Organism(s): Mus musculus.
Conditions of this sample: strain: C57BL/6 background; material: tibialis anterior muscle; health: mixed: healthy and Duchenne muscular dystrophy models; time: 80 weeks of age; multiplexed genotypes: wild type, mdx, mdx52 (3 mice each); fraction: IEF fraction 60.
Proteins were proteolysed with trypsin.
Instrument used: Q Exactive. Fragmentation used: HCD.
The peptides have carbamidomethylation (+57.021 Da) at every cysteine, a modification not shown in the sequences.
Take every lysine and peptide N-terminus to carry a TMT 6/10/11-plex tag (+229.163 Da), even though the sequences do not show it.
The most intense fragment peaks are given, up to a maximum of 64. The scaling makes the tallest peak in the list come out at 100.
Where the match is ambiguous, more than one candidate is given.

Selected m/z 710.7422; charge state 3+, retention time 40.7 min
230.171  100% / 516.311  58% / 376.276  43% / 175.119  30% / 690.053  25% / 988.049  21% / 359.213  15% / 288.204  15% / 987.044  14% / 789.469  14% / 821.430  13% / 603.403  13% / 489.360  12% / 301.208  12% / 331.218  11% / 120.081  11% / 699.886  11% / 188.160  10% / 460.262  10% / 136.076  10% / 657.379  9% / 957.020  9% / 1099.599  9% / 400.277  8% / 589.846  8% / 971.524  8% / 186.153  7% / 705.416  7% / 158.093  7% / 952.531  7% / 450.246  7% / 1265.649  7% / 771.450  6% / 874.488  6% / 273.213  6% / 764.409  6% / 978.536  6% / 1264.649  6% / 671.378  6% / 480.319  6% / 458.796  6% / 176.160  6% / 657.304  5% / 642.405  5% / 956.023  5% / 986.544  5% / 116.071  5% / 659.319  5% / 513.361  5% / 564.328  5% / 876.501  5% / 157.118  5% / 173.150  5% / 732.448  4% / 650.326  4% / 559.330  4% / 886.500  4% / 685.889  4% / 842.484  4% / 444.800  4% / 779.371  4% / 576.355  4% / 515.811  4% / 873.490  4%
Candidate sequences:
1. ETVKDFYGENIK	0.99
Modifications: only the fixed ones | Formula: C89[13C]12H159N18[15N]3O28 | Theoretical neutral mass: 2129.1977 Da | Intensity explained: 54% | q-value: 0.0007 | Order not fixed by the main ion series: none
Assignments: intact tag at 230.17 | b5^2+ at 516.31 | y1 at 376.28 | b1 at 359.21 | y5 at 789.47 | b10^2+ at 821.43 | y3 at 603.40 | y2 at 489.36 | a1 at 331.22 | F immonium at 120.08 | b8^2+ at 699.89 | b2 at 460.26 | Y immonium at 136.08 | y7 at 1099.60 | b6^2+ at 589.85 | y6 at 952.53 | y5-H2O at 771.45 | b9^2+ at 764.41 | b7^2+ at 671.38 | b4^2+ at 458.80 | y4 at 732.45 | b3 at 559.33 | y11^2+ at 886.50